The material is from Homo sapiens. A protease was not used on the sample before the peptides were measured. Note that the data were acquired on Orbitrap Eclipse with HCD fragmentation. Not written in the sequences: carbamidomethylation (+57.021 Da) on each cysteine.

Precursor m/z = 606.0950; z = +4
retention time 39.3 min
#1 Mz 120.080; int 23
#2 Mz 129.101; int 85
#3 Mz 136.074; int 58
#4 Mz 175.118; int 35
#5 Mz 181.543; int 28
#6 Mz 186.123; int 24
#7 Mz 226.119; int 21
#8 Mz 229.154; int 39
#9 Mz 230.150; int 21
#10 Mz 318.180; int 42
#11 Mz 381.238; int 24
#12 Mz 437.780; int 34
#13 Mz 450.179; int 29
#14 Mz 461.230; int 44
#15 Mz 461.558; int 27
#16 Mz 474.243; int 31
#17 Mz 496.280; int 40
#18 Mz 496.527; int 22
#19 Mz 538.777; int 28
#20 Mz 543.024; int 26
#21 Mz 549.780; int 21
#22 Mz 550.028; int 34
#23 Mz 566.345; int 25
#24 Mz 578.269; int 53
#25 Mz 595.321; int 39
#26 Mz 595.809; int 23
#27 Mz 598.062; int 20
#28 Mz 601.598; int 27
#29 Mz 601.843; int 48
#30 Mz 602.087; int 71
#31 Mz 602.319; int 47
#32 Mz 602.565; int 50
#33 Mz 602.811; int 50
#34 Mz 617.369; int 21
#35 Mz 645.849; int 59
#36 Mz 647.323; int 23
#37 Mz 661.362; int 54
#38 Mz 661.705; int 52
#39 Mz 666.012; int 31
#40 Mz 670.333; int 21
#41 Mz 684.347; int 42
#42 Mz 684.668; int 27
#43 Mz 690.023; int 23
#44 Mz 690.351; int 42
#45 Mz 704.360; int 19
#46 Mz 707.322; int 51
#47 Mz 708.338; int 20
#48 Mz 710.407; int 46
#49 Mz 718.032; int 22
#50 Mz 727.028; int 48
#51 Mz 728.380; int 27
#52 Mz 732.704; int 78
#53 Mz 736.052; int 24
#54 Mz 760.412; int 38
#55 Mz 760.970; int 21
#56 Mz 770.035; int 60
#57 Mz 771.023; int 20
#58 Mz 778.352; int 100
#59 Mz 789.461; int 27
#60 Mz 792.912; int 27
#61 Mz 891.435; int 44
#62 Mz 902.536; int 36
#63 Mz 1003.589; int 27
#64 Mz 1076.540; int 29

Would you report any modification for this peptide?
No, nothing to report.

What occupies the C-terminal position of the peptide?
R, that is, arginine.

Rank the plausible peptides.
YEKRVLITKTLGKIAEKCDR
Certainty: very strong, 99%
Lower-ranked matches: nothing close

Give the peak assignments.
[(136.074, "imm(Y)"), (175.118, "y1"), (450.179, "y3"), (538.777, "y9(2+)"), (566.345, "b9(2+)"), (578.269, "y4"), (595.321, "y10(2+)"), (601.598, "prec-H2O(4+)"), (601.843, "prec-NH3(4+)"), (645.849, "y11(2+)"), (707.322, "y5"), (760.412, "y13(2+)"), (778.352, "y6"), (789.461, "b6"), (891.435, "y7"), (902.536, "b7"), (1003.589, "b8"), (1076.540, "y9")]

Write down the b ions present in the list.
b6, b7, b8 and b9.

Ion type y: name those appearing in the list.
y1, y3, y4, y5, y6, y7, y9, y10, y11 and y13.